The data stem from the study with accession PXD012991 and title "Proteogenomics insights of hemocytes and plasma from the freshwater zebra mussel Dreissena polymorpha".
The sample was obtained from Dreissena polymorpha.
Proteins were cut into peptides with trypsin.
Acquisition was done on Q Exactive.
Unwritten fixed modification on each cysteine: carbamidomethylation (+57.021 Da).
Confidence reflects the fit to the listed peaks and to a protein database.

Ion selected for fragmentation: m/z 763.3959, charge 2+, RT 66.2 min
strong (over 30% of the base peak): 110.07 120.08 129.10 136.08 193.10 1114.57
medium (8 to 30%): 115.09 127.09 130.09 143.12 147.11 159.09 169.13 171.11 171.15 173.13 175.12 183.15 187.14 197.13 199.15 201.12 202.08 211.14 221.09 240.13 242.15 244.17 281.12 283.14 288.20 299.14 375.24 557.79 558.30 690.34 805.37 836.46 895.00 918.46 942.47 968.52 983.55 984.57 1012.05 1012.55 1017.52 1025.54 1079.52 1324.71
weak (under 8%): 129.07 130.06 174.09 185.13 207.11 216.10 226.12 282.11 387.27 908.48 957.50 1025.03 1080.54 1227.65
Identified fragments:
- 1114.57: y_10
- 918.46: y_8
- 175.12: y_1
- 557.79: y_10++
- 299.14: b_3
- 805.37: y_7
- 690.34: y_6
- 375.24: y_3
- 1324.71: y_12
- 281.12: b_3-H2O
- 1017.52: y_9
- 202.08: b_2
- 836.46: b_8
- 174.09: a_2
- 282.11: b_3-NH3
- 1227.65: y_11
Peptide call: NSPLPVIDEADISR
Confidence in the match: near certain, 99%
Mods: none
Elemental formula: C65H108N18O24
Calculated monoisotopic mass: 1524.7784 Da
Precursor mass error: -0.7 ppm
Intensity explained: 29%
Cleavages seen: 9 of 13
Protein: Phorbol-ester/DAG-type domain-containing protein (DPMN_114631, A0A9D4KKF4)
Taxon: Dreissena polymorpha
Order taken from the database: N1-S2, E9-D11, I12-S13